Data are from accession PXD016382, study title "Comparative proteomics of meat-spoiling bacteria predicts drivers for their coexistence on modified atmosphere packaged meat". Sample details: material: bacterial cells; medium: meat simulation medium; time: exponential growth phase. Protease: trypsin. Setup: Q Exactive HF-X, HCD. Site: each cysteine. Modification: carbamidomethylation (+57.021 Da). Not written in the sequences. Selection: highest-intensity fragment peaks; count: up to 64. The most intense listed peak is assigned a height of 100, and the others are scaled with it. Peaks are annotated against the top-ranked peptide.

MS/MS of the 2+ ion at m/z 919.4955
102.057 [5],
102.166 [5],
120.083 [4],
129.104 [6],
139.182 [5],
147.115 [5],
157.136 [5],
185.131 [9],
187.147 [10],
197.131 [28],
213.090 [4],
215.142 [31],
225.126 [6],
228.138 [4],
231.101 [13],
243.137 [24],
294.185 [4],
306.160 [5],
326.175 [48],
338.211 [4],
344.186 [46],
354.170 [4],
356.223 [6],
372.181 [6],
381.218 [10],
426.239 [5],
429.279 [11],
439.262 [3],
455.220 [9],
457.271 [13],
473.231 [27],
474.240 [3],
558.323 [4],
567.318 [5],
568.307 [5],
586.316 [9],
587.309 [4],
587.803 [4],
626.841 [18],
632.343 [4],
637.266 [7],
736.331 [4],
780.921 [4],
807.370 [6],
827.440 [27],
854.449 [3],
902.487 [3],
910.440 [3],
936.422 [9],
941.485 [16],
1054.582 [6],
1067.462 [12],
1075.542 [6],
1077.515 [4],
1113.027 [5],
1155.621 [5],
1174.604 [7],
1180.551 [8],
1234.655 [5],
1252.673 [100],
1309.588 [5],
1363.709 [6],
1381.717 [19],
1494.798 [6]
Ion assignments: 147.115 y1 +K; 294.185 y2 +F; 381.218 y3 +S; 567.318 y5 +SV; 827.440 y7 +PY; 941.485 y8 +N; 1155.621 y10 +TL; 1252.673 y11 +P; 626.841 y11²⁺; 1381.717 y12 +E; 1494.798 y13 +I; 215.142 b2 +IT; 344.186 b3 +E; 457.271 b4 +I; 586.316 b5 +E; 129.104 y1-H2O; 1234.655 y11-H2O; 1363.709 y12-H2O; 197.131 b2-H2O; 326.175 b3-H2O; 439.262 b4-H2O; 568.307 b5-H2O; 187.147 a2; 429.279 a4; 558.323 a5; 213.090 int(TE-H2O); 225.126 int(EI-H2O); 228.138 int(LN); 231.101 int(TE); 243.137 int(EI); 354.170 int(EIE-H2O); 372.181 int(EIE); 426.239 int(PTLN); 473.231 int(TEIE); 102.057 Imm-E; 120.083 Imm-F
Best hit: ITEIEPTLNPYSVSFK
Confidence: almost certain, 99%
Next best: none close
Calculated mass: 1836.9509 Da
Precursor mass error: +13.9 ppm
Bond coverage: 11 of 15
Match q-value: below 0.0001
Source protein: NodB homology domain-containing protein (CKN69_08305, A0A5F0MEI6)
Protein's organism: Carnobacterium divergens
Observed mass: 1836.976 Da
Order taken from the database: I1-T2, T7-L8, P10-Y11, S12-V13
Probably co-isolated: ATDDQELMEAVSEDMR/2 at m/z 920.40, with 637.266 y5; 936.422 y8; 1067.462 y9; 1180.551 y10; 1309.588 y11